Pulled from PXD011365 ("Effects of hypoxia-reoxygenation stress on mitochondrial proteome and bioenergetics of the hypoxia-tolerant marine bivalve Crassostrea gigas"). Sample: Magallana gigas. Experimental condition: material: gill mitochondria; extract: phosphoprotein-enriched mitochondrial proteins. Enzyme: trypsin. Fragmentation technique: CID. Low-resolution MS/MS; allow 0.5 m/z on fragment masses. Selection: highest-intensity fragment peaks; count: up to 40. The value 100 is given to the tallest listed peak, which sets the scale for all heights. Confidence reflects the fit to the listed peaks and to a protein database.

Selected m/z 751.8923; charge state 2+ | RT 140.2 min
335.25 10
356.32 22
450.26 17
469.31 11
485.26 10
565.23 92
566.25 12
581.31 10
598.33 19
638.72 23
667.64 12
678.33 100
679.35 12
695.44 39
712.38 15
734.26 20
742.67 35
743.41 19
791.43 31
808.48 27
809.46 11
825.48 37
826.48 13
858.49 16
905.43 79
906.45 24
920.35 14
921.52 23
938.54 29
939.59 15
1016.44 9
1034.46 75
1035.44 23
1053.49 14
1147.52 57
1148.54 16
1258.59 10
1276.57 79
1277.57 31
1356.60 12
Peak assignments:
335.25	y3
356.32	b3
450.26	y4
469.31	b4
565.23	y5
566.25	y5 13C
581.31	b5-NH3
598.33	b5
638.72	y11 2+
678.33	y6
679.35	y6 13C
695.44	y12 2+
712.38	b6
742.67	p-H2O 2+
791.43	y7
808.48	b7-NH3
809.46	b7-NH3 13C
825.48	b7
826.48	b7 13C
905.43	y8
906.45	y8 13C
921.52	b8-NH3
938.54	b8
939.59	b8 13C
1016.44	y9-H2O
1034.46	y9
1035.44	y9 13C
1053.49	b9
1147.52	y10
1148.54	y10 13C
1258.59	y11-H2O
1276.57	y11
1277.57	y11 13C
1356.60	b12
Rank 1: ILELENLIDDGMK
Confidence: 0.99
Molecular formula: C65H111N15O23S
Theoretical neutral mass: 1501.7698 Da
Bonds covered: 11 of 12
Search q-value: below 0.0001
Stretches of unproven order: G11-M12